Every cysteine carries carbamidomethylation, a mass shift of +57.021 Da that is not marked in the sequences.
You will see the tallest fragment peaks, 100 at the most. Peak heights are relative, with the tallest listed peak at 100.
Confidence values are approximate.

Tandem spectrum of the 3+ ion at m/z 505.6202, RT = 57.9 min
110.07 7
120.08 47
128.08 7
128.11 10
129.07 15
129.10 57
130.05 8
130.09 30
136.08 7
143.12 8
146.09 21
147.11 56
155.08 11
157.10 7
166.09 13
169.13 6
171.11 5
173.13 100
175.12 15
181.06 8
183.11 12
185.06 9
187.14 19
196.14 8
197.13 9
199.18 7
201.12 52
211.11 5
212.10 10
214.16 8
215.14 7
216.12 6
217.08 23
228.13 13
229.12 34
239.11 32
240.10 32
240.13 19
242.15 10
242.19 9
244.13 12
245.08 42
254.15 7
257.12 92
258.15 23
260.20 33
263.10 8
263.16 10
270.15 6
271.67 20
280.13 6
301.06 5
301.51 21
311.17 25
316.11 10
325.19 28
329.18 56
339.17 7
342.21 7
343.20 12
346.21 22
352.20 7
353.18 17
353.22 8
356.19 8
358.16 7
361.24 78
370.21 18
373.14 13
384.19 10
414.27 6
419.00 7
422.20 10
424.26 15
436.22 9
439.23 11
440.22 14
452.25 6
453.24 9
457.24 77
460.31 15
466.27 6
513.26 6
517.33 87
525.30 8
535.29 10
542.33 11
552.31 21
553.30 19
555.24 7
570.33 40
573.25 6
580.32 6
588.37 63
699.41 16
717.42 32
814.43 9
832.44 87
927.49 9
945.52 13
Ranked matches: {"TVQQILDEAGVTLK": "confident"}
Mods: none; Monoisotopic mass: 1513.8352 Da; Error: +2.4 ppm; Explained intensity: 67%
Assigned peaks: [(129.07, "internal AG"), (129.10, "y1-H2O"), (130.09, "y1-NH3"), (147.11, "y1"), (157.10, "internal GV"), (173.13, "a2"), (183.11, "b2-H2O"), (187.14, "internal TL-CO"), (197.13, "internal TL-H2O"), (201.12, "b2"), (214.16, "internal QI-CO"), (215.14, "internal TL"), (217.08, "internal DE-CO"), (228.13, "internal VQ"), (229.12, "internal LD"), (242.15, "internal QI"), (242.19, "y2-H2O"), (245.08, "internal DE"), (257.12, "internal QQ"), (260.20, "y2"), (311.17, "b3-H2O"), (316.11, "internal DEA"), (329.18, "b3"), (356.19, "internal VQQ"), (358.16, "internal LDE"), (361.24, "y3"), (370.21, "internal QQI"), (373.14, "internal DEAG"), (439.23, "b4-H2O"), (440.22, "b4-NH3"), (457.24, "b4"), (517.33, "y5"), (542.33, "a5"), (552.31, "b5-H2O"), (553.30, "b5-NH3"), (570.33, "b5"), (588.37, "y6"), (699.41, "y7-H2O"), (717.42, "y7"), (814.43, "y8-H2O"), (832.44, "y8"), (945.52, "y9")]

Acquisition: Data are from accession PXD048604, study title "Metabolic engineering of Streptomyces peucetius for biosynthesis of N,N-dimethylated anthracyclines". Source species: Streptomyces peucetius subsp. caesius. Proteins were proteolysed with trypsin. Spectra were recorded on Q Exactive HF using HCD fragmentation.